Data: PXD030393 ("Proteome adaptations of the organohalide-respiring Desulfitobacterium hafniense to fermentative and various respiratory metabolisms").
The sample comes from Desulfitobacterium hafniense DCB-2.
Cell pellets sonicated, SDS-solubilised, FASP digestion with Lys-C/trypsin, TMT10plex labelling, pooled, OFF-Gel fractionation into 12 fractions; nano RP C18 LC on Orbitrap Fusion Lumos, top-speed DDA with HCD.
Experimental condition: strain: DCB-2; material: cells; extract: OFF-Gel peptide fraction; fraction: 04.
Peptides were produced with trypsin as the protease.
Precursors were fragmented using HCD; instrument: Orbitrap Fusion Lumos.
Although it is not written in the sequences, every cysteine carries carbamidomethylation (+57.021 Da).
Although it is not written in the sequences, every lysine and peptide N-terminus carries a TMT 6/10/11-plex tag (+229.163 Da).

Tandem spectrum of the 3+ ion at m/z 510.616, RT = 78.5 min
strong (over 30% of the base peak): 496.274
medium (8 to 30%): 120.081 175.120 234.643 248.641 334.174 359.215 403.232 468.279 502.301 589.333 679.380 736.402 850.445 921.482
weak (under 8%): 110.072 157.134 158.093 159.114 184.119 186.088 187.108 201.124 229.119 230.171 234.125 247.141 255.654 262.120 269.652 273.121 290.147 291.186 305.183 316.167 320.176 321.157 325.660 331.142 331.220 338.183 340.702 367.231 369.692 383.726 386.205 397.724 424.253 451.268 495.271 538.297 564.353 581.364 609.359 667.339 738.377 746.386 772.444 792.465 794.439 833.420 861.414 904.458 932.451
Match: EHIANFSVLDR (prob. 0.99)
PTMs: only the fixed ones | Chemical formula: C65[13C]4H109N18[15N]O20 | Theoretical neutral mass: 1528.8201 Da | Explained intensity: 76% | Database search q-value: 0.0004 | Source protein: Putative GTP-binding protein (Dhaf_0124, B8FZB0) | Location: 365-375 | Taxon: Desulfitobacterium hafniense | Residues the ladder does not order: none
Ions assigned: 110.072 [immonium H]; 120.081 [immonium F]; 158.093 [y1-NH3]; 159.114 [internal SV-CO]; 175.120 [y1]; 186.088 [internal AN]; 187.108 [internal SV]; 201.124 [internal LD-CO]; 229.119 [internal LD]; 230.171 [tag ion]; 234.125 [internal NF-CO]; 248.641 [b2++]; 262.120 [internal NF]; 273.121 [y2-NH3]; 290.147 [y2]; 305.183 [b3++]; 331.220 [a1]; 340.702 [b4++]; 359.215 [b1]; 386.205 [y3-NH3]; 397.724 [b5++]; 403.232 [y3]; 468.279 [a2]; 496.274 [b2]; 502.301 [y4]; 581.364 [a3]; 589.333 [y5]; 609.359 [b3]; 736.402 [y6]; 794.439 [b5]; 833.420 [y7-NH3]; 850.445 [y7]; 904.458 [y8-NH3]; 921.482 [y8]